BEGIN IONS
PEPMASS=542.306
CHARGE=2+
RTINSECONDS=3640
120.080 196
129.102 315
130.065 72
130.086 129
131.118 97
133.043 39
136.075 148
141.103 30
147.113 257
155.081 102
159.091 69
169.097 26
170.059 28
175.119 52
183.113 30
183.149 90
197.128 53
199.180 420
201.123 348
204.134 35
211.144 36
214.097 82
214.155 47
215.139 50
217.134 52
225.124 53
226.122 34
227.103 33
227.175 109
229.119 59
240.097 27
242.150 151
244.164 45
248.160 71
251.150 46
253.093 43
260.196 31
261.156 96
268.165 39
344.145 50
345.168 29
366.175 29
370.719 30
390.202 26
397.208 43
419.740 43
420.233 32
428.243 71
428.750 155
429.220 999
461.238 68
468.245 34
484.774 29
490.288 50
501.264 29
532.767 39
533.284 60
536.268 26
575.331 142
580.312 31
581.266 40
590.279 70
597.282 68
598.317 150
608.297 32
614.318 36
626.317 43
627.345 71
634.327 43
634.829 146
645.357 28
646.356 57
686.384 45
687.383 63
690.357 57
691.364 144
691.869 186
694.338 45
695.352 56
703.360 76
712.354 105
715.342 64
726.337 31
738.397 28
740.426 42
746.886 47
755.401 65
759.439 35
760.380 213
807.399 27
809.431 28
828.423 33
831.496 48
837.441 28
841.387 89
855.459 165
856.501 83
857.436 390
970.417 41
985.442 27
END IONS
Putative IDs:
#1 LLPGLEAENK [99%]
Mods: none | Theoretical neutral mass: 1082.5972 Da | Explained intensity: 38% | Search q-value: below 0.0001 | Taxon: Cricetulus griseus | Observed mass: 1082.597 Da
Fragment ions:
429.22	y8++
199.18	a2+
857.44	y8+
129.10	y1-H2O+
147.11	y1+
760.38	y7+
130.09	y1-NH3+
227.18	b2+
261.16	y2+
703.36	y6+
590.28	y5+
461.24	y4+
397.21	internal-PGLE
268.17	internal-LPG
468.25	internal-PGLEA
390.20	y3+

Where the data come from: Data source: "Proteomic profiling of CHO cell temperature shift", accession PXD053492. The sample material stems from Cricetulus griseus. Sample details: strain: CHO-K1 (monoclonal antibody producing); material: cells; medium: SFM-II; treatment: 37 °C (no shift). Proteins were subjected to digestion with trypsin. Acquisition details: instrument Orbitrap Eclipse, fragmentation HCD.